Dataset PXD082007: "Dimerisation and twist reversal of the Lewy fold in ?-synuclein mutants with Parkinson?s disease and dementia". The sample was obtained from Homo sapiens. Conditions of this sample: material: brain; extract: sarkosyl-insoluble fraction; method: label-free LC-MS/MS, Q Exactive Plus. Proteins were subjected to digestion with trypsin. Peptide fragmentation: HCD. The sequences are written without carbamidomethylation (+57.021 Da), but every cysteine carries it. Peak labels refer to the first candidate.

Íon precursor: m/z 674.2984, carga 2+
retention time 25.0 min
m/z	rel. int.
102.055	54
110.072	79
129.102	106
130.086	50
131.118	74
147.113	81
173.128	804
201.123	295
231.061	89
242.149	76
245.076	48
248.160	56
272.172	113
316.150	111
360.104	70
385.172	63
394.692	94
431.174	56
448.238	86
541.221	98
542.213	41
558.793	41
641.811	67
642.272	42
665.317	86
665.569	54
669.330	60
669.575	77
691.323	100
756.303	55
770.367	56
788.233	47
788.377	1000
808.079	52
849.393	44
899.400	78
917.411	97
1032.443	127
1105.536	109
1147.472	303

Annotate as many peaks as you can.
788.377 y8, 173.128 a2, 1147.472 y11, 201.123 b2, 1032.443 y10, 316.150 b3, 129.102 y1-H2O, 691.323 y7, 541.221 internal PGGEAE, 917.411 y9, 394.692 y8 2+, 231.061 internal DD, 448.238 y4, 147.113 y1, 899.400 y9-H2O, 360.104 internal DDE, 770.367 y8-H2O, 248.160 y2, 431.174 b4, 102.055 imm. E, 130.086 y1-NH3, 245.076 internal DE, 542.213 b5-H2O

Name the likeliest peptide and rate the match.
1. SLDDEPGGEAETK (almost certain, 99%)